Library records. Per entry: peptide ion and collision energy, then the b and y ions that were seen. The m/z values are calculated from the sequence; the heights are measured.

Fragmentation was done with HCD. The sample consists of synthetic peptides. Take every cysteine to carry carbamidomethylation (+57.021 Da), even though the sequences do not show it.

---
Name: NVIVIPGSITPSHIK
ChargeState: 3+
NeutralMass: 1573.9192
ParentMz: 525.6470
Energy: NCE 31
msms:
  147.113: 0.040  # y1
  214.119: 0.390  # b2
  260.197: 0.020  # y2
  291.174: 0.060  # y5^2+
  327.203: 0.240  # b3
  341.698: 0.040  # y6^2+
  397.256: 0.030  # y3
  426.271: 0.140  # b4
  441.756: 0.010  # y8^2+
  470.267: 0.020  # y9^2+
  484.288: 0.030  # y4
  518.793: 1.000  # y10^2+
  539.355: 0.080  # b5
  575.335: 0.180  # y11^2+
  581.341: 0.410  # y5
  682.388: 0.270  # y6
  780.461: 0.030  # b8
  795.472: 0.060  # y7
  882.504: 0.070  # y8
  939.526: 0.150  # y9
  1036.579: 0.540  # y10
  1149.663: 0.030  # y11

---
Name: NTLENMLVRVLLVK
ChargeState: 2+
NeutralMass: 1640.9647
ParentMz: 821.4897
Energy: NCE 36
msms:
  147.113: 0.730  # y1
  216.098: 1.000  # b2
  246.181: 0.580  # y2
  329.182: 0.260  # b3
  359.265: 0.190  # y3
  458.225: 0.180  # b4
  472.349: 0.050  # y4
  536.284: 0.500  # b9^2+
  571.418: 0.050  # y5
  585.819: 0.140  # b10^2+
  592.881: 0.040  # y10^2+
  642.361: 0.030  # b11^2+
  657.402: 0.040  # y11^2+
  703.308: 0.050  # b6
  713.944: 0.120  # y12^2+
  727.519: 0.300  # y6
  764.468: 0.040  # y13^2+
  826.587: 0.270  # y7
  939.671: 0.410  # y8
  1070.712: 0.360  # y9
  1071.562: 0.160  # b9
  1170.630: 0.170  # b10
  1184.755: 0.830  # y10
  1283.714: 0.350  # b11
  1313.797: 0.840  # y11
  1396.798: 0.320  # b12
  1426.881: 0.340  # y12
  1495.866: 0.050  # b13

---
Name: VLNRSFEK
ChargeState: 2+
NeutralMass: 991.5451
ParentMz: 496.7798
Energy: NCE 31
msms:
  147.113: 0.720  # y1
  213.160: 0.180  # b2
  276.155: 0.150  # y2
  390.704: 0.070  # y6^2+
  447.246: 0.530  # y7^2+
  510.256: 0.040  # y4
  570.336: 0.080  # b5
  666.357: 0.070  # y5
  717.404: 0.300  # b6
  780.400: 1.000  # y6
  846.447: 0.910  # b7
  893.484: 0.480  # y7